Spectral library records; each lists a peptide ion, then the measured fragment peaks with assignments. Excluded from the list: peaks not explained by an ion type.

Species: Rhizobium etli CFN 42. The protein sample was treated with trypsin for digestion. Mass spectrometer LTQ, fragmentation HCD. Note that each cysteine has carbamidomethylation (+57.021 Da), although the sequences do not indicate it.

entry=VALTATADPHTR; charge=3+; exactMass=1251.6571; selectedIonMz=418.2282
110.07=18 Imm-H
143.12=31 a2
158.09=6 y1-NH3
171.11=26 b2
175.12=49 y1
255.64=35 y4²⁺
276.17=9 y2
288.12=7 TAD internal
390.20=5 y7-H2O²⁺
399.20=12 y7²⁺
413.23=11 y3
434.72=8 y8²⁺
476.24=9 y9-H2O²⁺
510.28=100 y4
625.31=16 y5
696.34=17 y6
797.39=29 y7
868.43=20 y8
969.48=11 y9
Reliability: firm, 99%

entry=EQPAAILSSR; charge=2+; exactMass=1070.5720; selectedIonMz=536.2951
141.10=5 PA-CO internal
169.10=8 PA internal
175.12=4 y1
230.11=2 a2
240.10=24 b2-H2O
240.14=8 PAA internal
241.08=8 b2-NH3
258.11=14 b2
337.15=4 b3-H2O
349.18=7 y3
353.22=4 PAAI internal
407.74=41 y8²⁺
408.19=8 b4-H2O
462.27=19 y4
479.23=4 b5-H2O
575.35=14 y5
646.39=25 y6
717.43=13 y7
814.48=100 y8
Reliability: firm, 99%

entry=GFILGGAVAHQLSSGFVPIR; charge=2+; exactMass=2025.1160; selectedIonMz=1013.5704
120.08=7 Imm-F
175.12=21 y1
177.10=10 a2
205.10=16 b2
299.17=6 LGGA internal
318.18=50 b3
368.23=10 y3-NH3
385.26=51 y3
484.33=9 y4
588.35=10 a7
616.35=18 b7
620.85=12 y11²⁺
688.42=9 y6
705.90=6 y13²⁺
715.42=9 b8
741.42=6 y14²⁺
769.93=13 y15²⁺
775.45=12 y7
786.46=7 b9
798.44=20 y16²⁺
845.45=7 y8-NH3
846.46=8 y17-NH3²⁺
854.98=29 y17²⁺
862.48=35 y8
911.53=12 y18²⁺
912.03=15 y18²⁺+i
923.51=18 b10
975.57=35 y9
1004.57=6 precursor-H2O²⁺
1005.07=13 precursor-H2O²⁺+i
1051.57=18 b11
1086.61=6 y10-NH3
1103.63=54 y10
1164.66=11 b12
1240.69=84 y11
1311.72=100 y12
1410.79=34 y13
1481.83=9 y14
1538.86=19 y15
1542.81=7 b16
1595.87=65 y16
1641.89=16 b17
1708.96=21 y17
Reliability: firm, 99%

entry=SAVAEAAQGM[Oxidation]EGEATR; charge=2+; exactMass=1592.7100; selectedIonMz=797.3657
131.08=11 a2
159.08=22 b2
171.11=13 AV internal
175.12=15 y1
201.09=20 AE internal
240.13=6 b3-H2O
258.15=64 b3
272.13=25 AEA internal
276.17=12 y2
300.16=6 VAE internal
311.17=8 b4-H2O
329.18=37 b4
343.16=7 AEAA internal
347.21=24 y3
359.16=12 GEAT internal
371.19=9 AVAE internal
430.23=9 a5
440.22=17 b5-H2O
458.23=24 b5
476.25=6 y4
488.71=6 y9-H2O²⁺
501.27=9 a6
511.25=24 b6-H2O
529.26=23 b6
533.27=23 y5
582.29=7 b7-H2O
600.30=11 b7
662.32=13 y6
745.35=4 y7-CH4SO
802.37=53 y8-CH4SO
809.35=12 y7
866.37=100 y8
930.43=36 y9-CH4SO
976.42=8 y9-H2O
977.40=18 y9-NH3
994.43=77 y9
1001.47=56 y10-CH4SO
1065.47=99 y10
1072.51=51 y11-CH4SO
1136.50=90 y11
1201.55=32 y12-CH4SO
1247.53=6 b13
1248.53=9 y12-NH3
1265.55=46 y12
1272.59=21 y13-CH4SO
1319.56=4 y13-NH3
1336.59=38 y13
Reliability: firm, 99%